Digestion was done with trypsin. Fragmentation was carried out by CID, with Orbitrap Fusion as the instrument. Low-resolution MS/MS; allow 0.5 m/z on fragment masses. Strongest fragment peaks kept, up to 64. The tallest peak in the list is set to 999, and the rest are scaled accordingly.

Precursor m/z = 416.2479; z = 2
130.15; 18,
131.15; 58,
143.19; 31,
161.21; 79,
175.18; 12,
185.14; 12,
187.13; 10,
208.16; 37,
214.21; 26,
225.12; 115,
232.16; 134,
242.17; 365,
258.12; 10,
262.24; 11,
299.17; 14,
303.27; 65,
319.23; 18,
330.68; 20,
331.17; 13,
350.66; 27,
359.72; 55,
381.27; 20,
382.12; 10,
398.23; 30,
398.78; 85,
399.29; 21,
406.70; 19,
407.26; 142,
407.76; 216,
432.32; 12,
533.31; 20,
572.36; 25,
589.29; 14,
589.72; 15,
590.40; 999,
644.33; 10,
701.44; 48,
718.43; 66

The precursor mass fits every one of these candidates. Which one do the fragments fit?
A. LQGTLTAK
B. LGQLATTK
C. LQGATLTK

A: LQGTLTAK.

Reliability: 99%
Identified fragments: {"y3": 319.23, "y5": 533.31, "y6": 590.40, "y7": 718.43, "y7++": 359.72, "b2": 242.17, "y6-H2O": 572.36, "y7-NH3": 701.44, "b2-NH3": 225.12, "a2": 214.21, "p-H2O++": 407.26}